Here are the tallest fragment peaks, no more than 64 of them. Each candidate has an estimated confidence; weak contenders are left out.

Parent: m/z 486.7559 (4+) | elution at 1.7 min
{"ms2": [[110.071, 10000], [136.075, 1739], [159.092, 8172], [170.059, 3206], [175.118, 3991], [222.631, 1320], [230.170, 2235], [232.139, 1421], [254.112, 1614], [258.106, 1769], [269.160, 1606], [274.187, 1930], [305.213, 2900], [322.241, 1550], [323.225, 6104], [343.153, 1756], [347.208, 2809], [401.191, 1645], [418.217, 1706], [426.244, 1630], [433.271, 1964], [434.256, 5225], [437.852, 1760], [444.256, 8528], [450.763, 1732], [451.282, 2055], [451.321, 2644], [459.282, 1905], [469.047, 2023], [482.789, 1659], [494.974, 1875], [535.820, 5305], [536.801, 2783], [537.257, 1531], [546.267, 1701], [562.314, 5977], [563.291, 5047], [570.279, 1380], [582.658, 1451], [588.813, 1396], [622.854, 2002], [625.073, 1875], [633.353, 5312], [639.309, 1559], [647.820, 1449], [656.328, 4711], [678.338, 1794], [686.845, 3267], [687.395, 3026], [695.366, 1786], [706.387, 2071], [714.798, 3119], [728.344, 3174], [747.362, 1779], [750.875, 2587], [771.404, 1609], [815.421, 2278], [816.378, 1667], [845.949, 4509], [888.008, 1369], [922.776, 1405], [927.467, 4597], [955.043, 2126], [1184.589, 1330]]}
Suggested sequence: (+304.21)-EQAWQRPDGQPATR
ID confidence: very high
Modifications: a TMTpro tag on the N-terminus | Elemental formula: C77[13C]7H131N25[15N]2O26 | Protein's organism: Homo sapiens | Precursor neutral mass: 1942.994 Da | Order taken from the database: Q5-G9, A12-T13
Annotation: Imm-W = 159.092, y1 = 175.118, y4++ = 222.631, tag ion = 305.213, y3 = 347.208, y4-H2O = 426.244, b1 = 434.256, y4 = 444.256, b2 = 562.314, y10++ = 563.291, b3 = 633.353, y11-NH3++ = 647.820, y11++ = 656.328, b9-NH3++ = 678.338, b9++ = 686.845, y13-NH3++ = 747.362, b10++ = 750.875

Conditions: organism=Homo sapiens. Experimental condition: run type: fraction series; material: spinal cord tissue; extract: high-pH reversed-phase peptide fraction; fraction: 54. Digestion enzyme: trypsin. Instrument and fragmentation method: Orbitrap Astral, HCD.